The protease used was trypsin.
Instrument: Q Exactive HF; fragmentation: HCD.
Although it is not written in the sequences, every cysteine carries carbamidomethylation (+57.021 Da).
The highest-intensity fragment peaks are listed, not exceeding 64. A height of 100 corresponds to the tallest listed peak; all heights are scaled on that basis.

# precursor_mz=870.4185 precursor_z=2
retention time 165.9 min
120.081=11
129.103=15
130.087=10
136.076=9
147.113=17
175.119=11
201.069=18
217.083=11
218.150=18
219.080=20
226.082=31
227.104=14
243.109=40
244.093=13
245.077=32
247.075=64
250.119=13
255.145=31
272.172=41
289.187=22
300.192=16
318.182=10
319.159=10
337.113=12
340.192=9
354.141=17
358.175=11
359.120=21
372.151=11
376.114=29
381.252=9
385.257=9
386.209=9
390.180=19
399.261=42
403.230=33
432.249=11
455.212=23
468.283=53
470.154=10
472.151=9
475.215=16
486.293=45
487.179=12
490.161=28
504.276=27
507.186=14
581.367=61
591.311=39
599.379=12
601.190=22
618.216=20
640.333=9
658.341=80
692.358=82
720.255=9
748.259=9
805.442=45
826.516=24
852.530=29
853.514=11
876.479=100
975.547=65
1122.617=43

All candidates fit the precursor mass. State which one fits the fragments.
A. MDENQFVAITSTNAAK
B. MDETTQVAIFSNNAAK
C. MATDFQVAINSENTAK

Chosen: A (MDENQFVAITSTNAAK). Tally of matched b and y ions: 15 for A, 6 for B and 2 for C.

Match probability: 99%
Assigned peaks:
147.11 y1
218.15 y2
289.19 y3
403.23 y4
504.28 y5
591.31 y6
692.36 y7
805.44 y8
876.48 y9
975.55 y10
1122.62 y11
247.08 b2
376.11 b3
490.16 b4
618.22 b5
129.10 y1-18
130.09 y1-17
472.15 b4-18
601.19 b5-17
748.26 b6-17
219.08 a2
217.08 internal DE-28
226.08 internal EN-18
243.11 internal NQ
244.09 internal EN
245.08 internal DE
318.18 internal FVA
354.14 internal ENQ-18
358.18 internal TNAA
359.12 internal DEN
372.15 internal ENQ
390.18 internal NQF
487.18 internal DENQ
120.08 immonium F